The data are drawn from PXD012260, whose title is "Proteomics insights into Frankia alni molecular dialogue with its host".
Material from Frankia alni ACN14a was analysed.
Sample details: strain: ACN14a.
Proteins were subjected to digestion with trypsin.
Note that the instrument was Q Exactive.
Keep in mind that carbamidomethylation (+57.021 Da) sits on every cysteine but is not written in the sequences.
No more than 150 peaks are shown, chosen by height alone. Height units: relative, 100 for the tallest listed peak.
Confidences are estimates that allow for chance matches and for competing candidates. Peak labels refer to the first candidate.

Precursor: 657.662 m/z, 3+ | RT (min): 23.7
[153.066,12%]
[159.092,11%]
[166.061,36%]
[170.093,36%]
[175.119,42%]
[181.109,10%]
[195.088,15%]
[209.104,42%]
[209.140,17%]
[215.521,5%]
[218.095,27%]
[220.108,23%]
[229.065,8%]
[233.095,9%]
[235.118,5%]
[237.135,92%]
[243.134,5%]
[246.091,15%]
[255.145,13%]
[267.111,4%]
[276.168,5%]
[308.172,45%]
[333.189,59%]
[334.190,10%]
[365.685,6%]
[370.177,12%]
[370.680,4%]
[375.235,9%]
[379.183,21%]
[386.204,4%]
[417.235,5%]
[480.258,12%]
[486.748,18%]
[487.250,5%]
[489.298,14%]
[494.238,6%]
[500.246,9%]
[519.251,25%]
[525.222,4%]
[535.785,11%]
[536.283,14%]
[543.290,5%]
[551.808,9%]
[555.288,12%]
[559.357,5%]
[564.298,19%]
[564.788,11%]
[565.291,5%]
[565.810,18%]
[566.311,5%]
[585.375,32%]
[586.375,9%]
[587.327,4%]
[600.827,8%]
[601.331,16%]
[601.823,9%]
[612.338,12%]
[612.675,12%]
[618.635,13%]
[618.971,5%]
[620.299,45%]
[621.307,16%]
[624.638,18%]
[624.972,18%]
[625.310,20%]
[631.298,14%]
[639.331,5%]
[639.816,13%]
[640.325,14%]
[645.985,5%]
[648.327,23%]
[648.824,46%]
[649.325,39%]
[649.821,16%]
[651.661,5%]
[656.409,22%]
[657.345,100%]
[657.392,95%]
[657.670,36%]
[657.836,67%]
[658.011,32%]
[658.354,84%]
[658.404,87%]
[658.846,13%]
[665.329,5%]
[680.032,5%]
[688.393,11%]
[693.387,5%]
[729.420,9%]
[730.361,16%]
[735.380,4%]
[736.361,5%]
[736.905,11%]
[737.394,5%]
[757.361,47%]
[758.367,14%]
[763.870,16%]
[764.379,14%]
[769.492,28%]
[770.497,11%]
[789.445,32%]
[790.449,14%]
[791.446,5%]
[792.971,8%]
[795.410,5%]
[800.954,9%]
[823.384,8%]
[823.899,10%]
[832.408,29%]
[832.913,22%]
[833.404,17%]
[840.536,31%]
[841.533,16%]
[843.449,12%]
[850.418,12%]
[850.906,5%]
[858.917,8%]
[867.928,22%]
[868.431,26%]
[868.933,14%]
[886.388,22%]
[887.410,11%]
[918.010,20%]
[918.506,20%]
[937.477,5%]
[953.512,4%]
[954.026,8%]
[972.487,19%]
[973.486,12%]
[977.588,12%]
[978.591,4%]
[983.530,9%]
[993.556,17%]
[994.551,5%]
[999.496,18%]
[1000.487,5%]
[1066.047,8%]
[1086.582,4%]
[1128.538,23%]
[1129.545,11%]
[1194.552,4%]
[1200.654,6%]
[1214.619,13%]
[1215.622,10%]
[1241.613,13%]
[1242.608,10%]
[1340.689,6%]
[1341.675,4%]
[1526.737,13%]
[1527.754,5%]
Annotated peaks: 175.119 y1, 276.168 y2, 333.189 y3, 519.251 y5, 620.299 y6, 757.361 y7, 379.183 y7 2+, 999.496 y9, 500.246 y9 2+, 1128.538 y10, 1241.613 y11, 1340.689 y12, 1526.737 y14, 763.870 y14 2+, 832.408 y15 2+, 867.928 y16 2+, 624.638 y17 3+, 237.135 b2, 308.172 b3, 631.298 b6, 730.361 b7, 365.685 b7 2+, 843.449 b8, 972.487 b9, 486.748 b9 2+, 543.290 b10 2+, 1214.619 b11, 370.177 y7-H2O 2+, 823.899 y15-NH3 2+, 858.917 y16-H2O 2+, 209.140 a2, 651.661 p-H2O 3+, 181.109 internal-HA-CO, 195.088 internal-HG, 209.104 internal-HA, 243.134 internal-LE, 267.111 internal-EH, 334.190 y3 isotope, 370.680 y7-H2O 2+ isotope, 487.250 b9 2+ isotope, 621.307 y6 isotope, 624.972 y17 3+ isotope, 625.310 y17 3+ 2nd isotope, 758.367 y7 isotope, 832.913 y15 2+ isotope, 868.431 y16 2+ isotope, 868.933 y16 2+ 2nd isotope, 973.486 b9 isotope, 1129.545 y10 isotope, 1215.622 b11 isotope, 1242.608 y11 isotope
Peptide candidates: {"VHAHGEVLELEHTADGTR": "99%"}
Mods: none | Chemical formula: C83H131N27O29 | Bonds covered: 15 of 17 | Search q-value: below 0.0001 | From protein: GTPase HflX (hflX, Q0RDY0) | Location: 456-473 | Observed mass: 1969.964 Da | Residues the ladder does not order: G5-E6, A14-D15
Probable co-eluting peptide: WGSGHTEAIVTR (2+, m/z 657.33): 375.235 y3, 525.222 b5, 559.357 y5, 789.445 y7, 983.530 y9